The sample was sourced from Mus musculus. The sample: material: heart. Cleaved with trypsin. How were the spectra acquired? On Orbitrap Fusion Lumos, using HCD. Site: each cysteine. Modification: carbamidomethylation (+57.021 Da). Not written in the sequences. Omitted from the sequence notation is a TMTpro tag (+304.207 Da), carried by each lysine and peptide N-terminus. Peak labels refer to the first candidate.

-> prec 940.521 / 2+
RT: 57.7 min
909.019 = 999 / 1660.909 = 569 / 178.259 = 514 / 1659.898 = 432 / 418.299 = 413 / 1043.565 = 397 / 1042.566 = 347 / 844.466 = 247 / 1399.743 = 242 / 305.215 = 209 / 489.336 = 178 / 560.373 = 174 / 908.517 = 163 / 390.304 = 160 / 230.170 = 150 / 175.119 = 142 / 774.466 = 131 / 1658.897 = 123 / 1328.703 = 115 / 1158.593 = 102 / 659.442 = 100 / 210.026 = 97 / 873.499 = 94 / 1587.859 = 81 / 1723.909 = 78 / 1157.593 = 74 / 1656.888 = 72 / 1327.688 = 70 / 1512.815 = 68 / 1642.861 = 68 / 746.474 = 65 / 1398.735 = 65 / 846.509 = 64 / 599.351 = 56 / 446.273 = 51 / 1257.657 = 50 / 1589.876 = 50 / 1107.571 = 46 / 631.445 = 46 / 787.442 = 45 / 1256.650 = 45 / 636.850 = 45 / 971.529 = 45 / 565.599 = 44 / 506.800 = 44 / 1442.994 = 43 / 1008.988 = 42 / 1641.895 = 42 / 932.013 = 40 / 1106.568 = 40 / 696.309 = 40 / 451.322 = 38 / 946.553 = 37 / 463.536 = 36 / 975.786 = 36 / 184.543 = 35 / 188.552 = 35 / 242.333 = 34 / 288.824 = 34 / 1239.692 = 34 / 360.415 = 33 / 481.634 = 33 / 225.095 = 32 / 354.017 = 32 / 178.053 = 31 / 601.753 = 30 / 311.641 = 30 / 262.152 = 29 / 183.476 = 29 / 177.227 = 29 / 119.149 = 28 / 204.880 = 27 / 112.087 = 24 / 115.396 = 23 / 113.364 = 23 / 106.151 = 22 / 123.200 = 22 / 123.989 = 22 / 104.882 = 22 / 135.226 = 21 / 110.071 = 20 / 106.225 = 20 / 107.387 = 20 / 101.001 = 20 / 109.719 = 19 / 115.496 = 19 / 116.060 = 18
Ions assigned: b1+ (418.299) | y10-CH4SO+ iso1 (1043.565) | y10-CH4SO+ (1042.566) | tag ion (305.215) | b2+ (489.336) | b3+ (560.373) | prec-CH4SO++ (908.517) | a1+ (390.304) | y1+ (175.119) | b5+ (774.466) | y11-CH4SO+ iso1 (1158.593) | b4+ (659.442) | y11-CH4SO+ (1157.593) | a5+ (746.474) | y14-CH4SO+ (1398.735) | y4+ (446.273) | y10+ iso1 (1107.571) | a4+ (631.445) | y7+ (787.442) | y9-CH4SO+ (971.529) | y10+ (1106.568) | b7+ (946.553) | y2+ (262.152) | immonium R-NH3 (112.087)
Sequences that fit: {"LAAVDATM(+15.99)NQVLASR": "99%"}
Molecular formula: C73[13C]7H139N21[15N]2O26S; Calculated monoisotopic mass: 1879.0158 Da; Matched intensity: 36%; Bond coverage: 10 of 14; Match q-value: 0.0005; Taxon: Mus musculus; Neutral mass: 1879.027 Da